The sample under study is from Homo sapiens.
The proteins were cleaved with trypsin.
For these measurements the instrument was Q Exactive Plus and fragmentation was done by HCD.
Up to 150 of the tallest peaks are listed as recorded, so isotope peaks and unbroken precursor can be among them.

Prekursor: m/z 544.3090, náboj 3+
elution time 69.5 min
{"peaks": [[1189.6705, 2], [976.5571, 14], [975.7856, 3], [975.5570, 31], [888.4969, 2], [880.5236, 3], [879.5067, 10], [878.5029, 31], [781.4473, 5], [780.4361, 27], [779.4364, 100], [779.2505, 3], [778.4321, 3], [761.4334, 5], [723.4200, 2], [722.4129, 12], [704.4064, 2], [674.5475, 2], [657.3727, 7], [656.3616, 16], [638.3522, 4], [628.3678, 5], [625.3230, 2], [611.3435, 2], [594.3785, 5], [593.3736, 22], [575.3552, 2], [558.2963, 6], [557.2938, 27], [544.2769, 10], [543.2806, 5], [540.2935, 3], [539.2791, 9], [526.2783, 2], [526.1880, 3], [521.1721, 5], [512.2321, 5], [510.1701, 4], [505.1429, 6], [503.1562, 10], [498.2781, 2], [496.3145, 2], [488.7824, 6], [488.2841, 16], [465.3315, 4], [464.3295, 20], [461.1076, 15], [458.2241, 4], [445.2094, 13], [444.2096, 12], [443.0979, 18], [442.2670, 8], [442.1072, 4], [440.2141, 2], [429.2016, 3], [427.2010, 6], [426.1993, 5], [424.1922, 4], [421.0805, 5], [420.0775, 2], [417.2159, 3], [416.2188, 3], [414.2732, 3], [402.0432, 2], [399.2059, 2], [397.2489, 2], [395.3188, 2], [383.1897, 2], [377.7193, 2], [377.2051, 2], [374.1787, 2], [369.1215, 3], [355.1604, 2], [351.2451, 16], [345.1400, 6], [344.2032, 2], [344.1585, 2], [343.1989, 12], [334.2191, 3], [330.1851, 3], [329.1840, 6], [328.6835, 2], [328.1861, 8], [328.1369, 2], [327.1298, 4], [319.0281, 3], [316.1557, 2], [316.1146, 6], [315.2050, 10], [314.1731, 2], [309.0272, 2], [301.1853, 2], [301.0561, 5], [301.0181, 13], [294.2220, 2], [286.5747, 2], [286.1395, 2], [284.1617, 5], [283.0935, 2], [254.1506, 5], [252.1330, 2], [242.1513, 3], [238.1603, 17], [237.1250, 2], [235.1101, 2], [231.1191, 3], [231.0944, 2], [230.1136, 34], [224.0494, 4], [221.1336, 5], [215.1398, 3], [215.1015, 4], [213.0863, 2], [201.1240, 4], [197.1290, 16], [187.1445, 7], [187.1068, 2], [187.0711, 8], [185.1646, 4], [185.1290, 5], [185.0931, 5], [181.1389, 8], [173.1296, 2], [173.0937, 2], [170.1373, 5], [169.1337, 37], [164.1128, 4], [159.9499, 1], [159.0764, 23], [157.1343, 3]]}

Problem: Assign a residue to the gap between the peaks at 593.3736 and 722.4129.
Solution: The difference is 129.0393, which corresponds to glutamate (E), residue mass 129.0426.

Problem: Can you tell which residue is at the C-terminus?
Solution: Residue: arginine (R).

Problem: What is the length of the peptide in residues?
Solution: 16 residues long.

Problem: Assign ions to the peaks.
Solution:
ion	m/z
y1	181.1389
y2	238.1603
y3	351.2451
y4	464.3295
y5	593.3736
y6	722.4129
y7	779.4364
y8	878.5029
y9	975.5570
y9++	488.2841
b2	159.0764
b3	230.1136
b4	343.1989
b5	442.2670
b6	557.2938
b7	656.3616
y1-NH3	164.1128
y2-NH3	221.1336
y3-NH3	334.2191
y6-H2O	704.4064
b6-H2O	539.2791
b7-H2O	638.3522
a4	315.2050
a5	414.2732
a7	628.3678
internal-AI-CO	157.1343
internal-VP-CO	169.1337
internal-AI	185.1290
internal-GE	187.0711
internal-VD-CO	187.1068
internal-VP	197.1290
internal-VD	215.1015
internal-GAI	242.1513
internal-PVG	254.1506
internal-VGE	286.1395
internal-VDV	314.1731
internal-GEE	316.1146
internal-IVD	328.1861
internal-GEEL	429.2016
internal-PVGEE	512.2321
internal-PVGEEL	625.3230
internal-VP-CO isotope	170.1373
b3 isotope	231.1191
b4 isotope	344.2032
y4 isotope	465.3315
y9++ isotope	488.7824
b6 isotope	558.2963
y5 isotope	594.3785
y6 isotope	723.4200
y7 isotope	780.4361
y8 isotope	879.5067
y9 isotope	976.5571

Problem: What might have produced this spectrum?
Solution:
1. TGAIVDVPVGEELLGR[Label:13C(6)] (confidence 0.99)